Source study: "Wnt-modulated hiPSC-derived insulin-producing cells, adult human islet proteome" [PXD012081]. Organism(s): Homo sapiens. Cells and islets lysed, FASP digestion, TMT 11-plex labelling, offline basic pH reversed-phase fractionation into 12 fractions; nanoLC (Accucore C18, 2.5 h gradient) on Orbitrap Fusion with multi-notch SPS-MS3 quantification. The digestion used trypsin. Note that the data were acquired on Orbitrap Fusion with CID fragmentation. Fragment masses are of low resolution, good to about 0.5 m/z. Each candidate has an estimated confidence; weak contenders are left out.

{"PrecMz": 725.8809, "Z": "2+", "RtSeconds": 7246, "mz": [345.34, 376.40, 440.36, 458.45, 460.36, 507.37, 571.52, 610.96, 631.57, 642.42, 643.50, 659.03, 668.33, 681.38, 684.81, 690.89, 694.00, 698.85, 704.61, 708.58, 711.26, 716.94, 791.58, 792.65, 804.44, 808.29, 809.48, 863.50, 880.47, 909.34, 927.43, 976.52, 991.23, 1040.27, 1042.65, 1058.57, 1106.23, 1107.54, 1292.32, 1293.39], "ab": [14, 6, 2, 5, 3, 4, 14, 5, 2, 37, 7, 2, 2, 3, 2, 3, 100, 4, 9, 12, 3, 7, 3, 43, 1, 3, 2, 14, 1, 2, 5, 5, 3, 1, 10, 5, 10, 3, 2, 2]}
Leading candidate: unidentified
Precursor neutral mass: 1449.747 Da